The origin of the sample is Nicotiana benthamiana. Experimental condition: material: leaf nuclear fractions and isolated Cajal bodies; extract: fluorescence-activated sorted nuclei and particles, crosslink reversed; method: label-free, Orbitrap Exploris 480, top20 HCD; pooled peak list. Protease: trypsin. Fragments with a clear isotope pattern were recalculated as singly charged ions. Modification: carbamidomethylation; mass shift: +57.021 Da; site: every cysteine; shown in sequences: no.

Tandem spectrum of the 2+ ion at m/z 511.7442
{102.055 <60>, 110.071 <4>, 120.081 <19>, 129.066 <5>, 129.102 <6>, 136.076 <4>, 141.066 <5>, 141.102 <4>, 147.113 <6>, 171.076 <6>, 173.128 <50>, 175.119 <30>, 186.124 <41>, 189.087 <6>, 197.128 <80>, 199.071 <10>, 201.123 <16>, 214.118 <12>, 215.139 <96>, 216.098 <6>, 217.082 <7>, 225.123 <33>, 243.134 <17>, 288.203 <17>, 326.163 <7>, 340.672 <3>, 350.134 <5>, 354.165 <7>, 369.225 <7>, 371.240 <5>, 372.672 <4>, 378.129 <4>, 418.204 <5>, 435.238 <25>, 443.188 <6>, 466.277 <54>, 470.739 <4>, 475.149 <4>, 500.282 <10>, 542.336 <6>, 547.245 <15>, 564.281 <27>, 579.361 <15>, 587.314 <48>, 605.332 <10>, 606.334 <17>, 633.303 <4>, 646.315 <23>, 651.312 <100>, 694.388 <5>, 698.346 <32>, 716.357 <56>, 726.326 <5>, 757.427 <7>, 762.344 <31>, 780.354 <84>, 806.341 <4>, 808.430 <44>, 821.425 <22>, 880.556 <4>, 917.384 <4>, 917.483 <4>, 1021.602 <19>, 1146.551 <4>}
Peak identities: [(175.119, "y1 +R"), (288.203, "y2 +L"), (435.238, "y3 +M(ox)"), (564.281, "y4 +E"), (651.312, "y5 +S"), (326.163, "y5^2"), (780.354, "y6 +E"), (243.134, "b2 +EL"), (371.240, "y3-CH4SO"), (500.282, "y4-CH4SO"), (587.314, "y5-CH4SO"), (633.303, "y5-H2O"), (716.357, "y6-CH4SO"), (762.344, "y6-H2O"), (225.123, "b2-H2O"), (354.165, "b3-H2O"), (102.055, "a1"), (215.139, "a2"), (189.087, "internal ES-CO"), (199.071, "internal ES-H2O"), (217.082, "internal ES")]
Candidates, best first: {"ELESEM(ox)LR": "99%"}
Modifications: oxidation on M6
Theoretical neutral mass: 1021.4750 Da
Mass error: -1.1 ppm
Explained intensity: 53%
Cleavages seen: 6 of 7
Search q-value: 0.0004
Order not fixed by the main ion series: E1-L2